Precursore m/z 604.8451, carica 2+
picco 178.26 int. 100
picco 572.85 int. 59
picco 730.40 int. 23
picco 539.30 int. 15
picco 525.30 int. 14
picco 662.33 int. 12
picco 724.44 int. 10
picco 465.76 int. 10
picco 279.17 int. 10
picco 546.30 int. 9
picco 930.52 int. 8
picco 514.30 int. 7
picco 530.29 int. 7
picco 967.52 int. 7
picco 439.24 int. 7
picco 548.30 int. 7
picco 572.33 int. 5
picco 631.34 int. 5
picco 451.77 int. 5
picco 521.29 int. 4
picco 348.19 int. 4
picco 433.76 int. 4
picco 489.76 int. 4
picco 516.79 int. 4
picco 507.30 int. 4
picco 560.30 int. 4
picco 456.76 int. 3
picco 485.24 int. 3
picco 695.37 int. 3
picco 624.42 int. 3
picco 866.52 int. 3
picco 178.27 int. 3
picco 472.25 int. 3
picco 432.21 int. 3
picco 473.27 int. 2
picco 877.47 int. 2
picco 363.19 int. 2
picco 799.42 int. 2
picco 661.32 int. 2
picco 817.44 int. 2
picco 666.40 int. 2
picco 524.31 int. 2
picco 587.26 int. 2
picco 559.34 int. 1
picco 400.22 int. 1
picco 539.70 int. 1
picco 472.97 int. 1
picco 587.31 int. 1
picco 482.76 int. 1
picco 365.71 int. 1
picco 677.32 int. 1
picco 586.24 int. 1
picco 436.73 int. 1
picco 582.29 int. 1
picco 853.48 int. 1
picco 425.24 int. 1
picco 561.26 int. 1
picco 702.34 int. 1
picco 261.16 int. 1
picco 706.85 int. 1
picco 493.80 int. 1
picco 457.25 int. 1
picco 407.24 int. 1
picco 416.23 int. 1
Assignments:
- 261.16: y_2-H2O+
- 279.17: y_2+
- 348.19: internal SLF
- 365.71: b_6++
- 400.22: b_7-H2O++
- 432.21: b_3+
- 456.76: b_8-H2O++
- 457.25: b_8-NH3++
- 465.76: b_8++
- 530.29: b_9-H2O++
- 539.30: b_9++
- 560.30: b_4+
- 572.85: p-CH4SO++
- 631.34: b_5+
- 666.40: b_6-CH4SO+
- 730.40: b_6+
- 799.42: b_7-H2O+
- 817.44: b_7+
- 866.52: b_8-CH4SO+
- 930.52: b_8+
Top candidate: M(ox)RQKAVSLFL (high, 99%)
PTMs: oxidation on M1 | Calculated mass: 1207.6747 Da | Organism: Homo sapiens | Neutral mass: 1207.676 Da
Probable co-eluting peptide: LQNEPLPERL [z=2] - b_4+ 485.24, y_4+ 514.30, b_5+ 582.29, b_6+ 695.37, y_6+ 724.44, y_7+ 853.48, y_8+ 967.52

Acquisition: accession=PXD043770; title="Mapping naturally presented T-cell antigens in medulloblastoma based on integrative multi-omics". Origin (species): Homo sapiens. Immunopeptidomics atlas of medulloblastoma: HLA class I and class II peptides were immunoprecipitated from tumors of patients and sequenced by LC-MS/MS to find tumor-associated antigens, compared against a benign immunopeptidome database and integrated with transcriptomic and epigenetic data. Each tumor gives HLA class I and, for some, class II eluates, often with repeated injections. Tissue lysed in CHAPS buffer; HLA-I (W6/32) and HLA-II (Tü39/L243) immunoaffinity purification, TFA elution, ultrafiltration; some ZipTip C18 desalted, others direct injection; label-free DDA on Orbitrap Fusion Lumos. Conditions of this sample: material: brain tumor tissue; clinical group: medulloblastoma; extract: HLA class I immunoprecipitation (W6/32). Enzyme field: none; sample not digested. Setup: Orbitrap Fusion Lumos, CID.